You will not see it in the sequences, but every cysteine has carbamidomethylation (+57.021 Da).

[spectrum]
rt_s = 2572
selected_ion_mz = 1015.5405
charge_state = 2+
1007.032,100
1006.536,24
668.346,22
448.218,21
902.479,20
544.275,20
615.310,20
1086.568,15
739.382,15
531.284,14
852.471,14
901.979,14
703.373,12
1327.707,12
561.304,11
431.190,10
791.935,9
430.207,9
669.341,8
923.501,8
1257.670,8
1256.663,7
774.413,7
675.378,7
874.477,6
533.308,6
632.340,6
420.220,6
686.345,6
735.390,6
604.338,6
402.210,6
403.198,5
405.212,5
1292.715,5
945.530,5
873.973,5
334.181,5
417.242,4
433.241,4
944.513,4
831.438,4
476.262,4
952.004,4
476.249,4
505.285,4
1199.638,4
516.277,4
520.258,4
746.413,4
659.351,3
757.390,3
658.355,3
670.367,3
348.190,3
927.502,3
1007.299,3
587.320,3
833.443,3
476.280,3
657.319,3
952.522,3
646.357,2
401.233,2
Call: QVGYLAAAGLYALAHNIER
Match confidence: 99%
Other possibilities: n/a
Modifications: none | Monoisotopic mass: 2029.0745 Da | Share of listed intensity explained: 82% | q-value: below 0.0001 | Precursor neutral mass: 2029.066 Da | Order not fixed by the main ion series: Q1-V2, G3-Y4, I17-R19
Fragment ions: prec-NH3²⁺ = 1007.032, prec-H2O²⁺ = 1006.536, y5 = 668.346, b4 = 448.218, y17²⁺ isotope = 902.479, b5-NH3 = 544.275, b6-NH3 = 615.310, y9 = 1086.568, y6 = 739.382, y4 = 531.284, y7 = 852.471, y17²⁺ = 901.979, b7 = 703.373, y12 = 1327.707, b5 = 561.304, b4-NH3 = 431.190, y15²⁺ = 791.935, b4-H2O = 430.207, y8 = 923.501, y11 isotope = 1257.670, y11 = 1256.663, b8 = 774.413, a7 = 675.378, a5 = 533.308, b6 = 632.340, a4 = 420.220, b7-NH3 = 686.345, y14²⁺ = 735.390, internal GYLA = 405.212, y3 = 417.242, internal VGYL = 433.241, b10 = 944.513, b9 = 831.438, y10 = 1199.638, a8 = 746.413, b8-NH3 = 757.390, internal YLA = 348.190, b10-NH3 = 927.502

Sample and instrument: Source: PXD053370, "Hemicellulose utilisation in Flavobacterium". Organism(s): Flavobacterium sp. F52. Cleavage enzyme: trypsin. The peptides were measured on Orbitrap Fusion.